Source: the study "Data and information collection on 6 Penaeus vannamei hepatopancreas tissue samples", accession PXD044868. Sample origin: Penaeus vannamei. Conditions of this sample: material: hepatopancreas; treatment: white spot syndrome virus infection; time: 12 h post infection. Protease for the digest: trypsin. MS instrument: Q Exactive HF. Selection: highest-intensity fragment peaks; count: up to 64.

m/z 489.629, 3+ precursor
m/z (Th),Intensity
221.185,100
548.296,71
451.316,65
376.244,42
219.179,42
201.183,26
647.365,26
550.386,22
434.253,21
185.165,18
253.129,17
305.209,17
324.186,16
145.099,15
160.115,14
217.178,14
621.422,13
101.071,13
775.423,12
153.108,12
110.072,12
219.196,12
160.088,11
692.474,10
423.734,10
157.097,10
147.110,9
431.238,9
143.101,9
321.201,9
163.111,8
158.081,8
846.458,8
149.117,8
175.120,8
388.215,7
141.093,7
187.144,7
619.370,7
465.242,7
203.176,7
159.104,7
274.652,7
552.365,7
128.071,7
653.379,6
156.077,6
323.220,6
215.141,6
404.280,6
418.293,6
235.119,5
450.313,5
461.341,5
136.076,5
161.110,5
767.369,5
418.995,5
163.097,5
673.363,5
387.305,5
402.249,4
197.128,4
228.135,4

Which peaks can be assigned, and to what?
451.316 (y1), 550.386 (y2), 621.422 (y3), 434.253 (b1), 548.296 (b2), 647.365 (b3), 775.423 (b4), 846.458 (b5), 402.249 (y5-NH3++), 619.370 (a3), 101.071 (imm Q), 305.209 (cleaved tag)

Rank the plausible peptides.
[+304.2054]-ENVQAAVK[+304.2054] (0.99)

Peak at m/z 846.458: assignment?
m/z 846.458 is assigned as b5, that is, the first 5 residues (ENVQA), charge 1+.

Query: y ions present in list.
y1, y2 and y3.

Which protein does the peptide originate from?
Translin (C7M84_006469, A0A423TF03), residues 22 to 29.

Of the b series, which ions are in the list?
b1, b2, b3, b4 and b5.